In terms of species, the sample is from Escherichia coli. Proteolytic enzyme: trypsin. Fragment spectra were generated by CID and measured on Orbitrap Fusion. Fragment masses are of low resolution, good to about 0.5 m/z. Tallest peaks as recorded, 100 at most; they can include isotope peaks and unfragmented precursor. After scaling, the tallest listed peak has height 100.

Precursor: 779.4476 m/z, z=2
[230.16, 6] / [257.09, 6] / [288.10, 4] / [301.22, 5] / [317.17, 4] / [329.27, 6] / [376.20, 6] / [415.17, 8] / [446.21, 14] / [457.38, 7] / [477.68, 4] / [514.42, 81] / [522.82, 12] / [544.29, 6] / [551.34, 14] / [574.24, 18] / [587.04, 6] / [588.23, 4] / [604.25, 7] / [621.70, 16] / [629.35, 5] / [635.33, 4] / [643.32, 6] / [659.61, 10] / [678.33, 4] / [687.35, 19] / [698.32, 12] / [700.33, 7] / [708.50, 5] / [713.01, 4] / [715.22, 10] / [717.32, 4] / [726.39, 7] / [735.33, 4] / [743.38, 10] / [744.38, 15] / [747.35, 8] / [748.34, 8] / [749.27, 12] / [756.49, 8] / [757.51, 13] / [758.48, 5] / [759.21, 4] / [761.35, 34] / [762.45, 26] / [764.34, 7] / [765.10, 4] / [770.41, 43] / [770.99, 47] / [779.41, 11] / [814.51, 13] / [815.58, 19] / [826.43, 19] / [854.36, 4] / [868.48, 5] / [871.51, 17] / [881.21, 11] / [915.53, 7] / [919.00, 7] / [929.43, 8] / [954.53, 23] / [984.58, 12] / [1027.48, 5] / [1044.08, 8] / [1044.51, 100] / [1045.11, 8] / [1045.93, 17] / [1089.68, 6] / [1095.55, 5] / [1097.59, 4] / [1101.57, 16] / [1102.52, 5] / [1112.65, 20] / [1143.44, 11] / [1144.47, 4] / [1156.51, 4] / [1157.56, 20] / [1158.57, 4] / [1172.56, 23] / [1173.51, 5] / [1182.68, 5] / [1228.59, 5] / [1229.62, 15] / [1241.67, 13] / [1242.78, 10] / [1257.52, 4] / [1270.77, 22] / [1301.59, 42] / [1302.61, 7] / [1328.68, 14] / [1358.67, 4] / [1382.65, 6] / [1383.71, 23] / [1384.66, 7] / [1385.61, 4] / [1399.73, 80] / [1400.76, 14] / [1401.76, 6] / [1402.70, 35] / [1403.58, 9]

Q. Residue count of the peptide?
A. 11 residues in total.

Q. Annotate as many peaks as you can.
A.
y(2) +LR	288.10
y(4) +LL	514.42
y(5) +D	629.35
y(6) +N	743.38
y(7) +Q	871.51
y(8) +I	984.58
y(9) +Q	1112.65
y(10) +E	1241.67
b(1) +(tmt)-S	317.17
b(2) +E	446.21
b(3) +Q	574.24
b(4) +I	687.35
b(5) +Q	815.58
b(6) +N	929.43
b(7) +D	1044.51
b(8) +L	1157.56
b(9) +L	1270.77
b(10) +L	1383.71
y(6)-NH3	726.39
y(9)-NH3	1095.55
b(7)-NH3	1027.48
p-H2O 2+	770.41
b(8) isotope	1158.57
y(10) isotope	1242.78
b(10) isotope	1384.66

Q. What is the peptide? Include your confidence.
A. (tmt)-SEQIQNDLLLR
Estimated probability: 99%

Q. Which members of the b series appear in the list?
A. b1, b2, b3, b4, b5, b6, b7, b8, b9 and b10.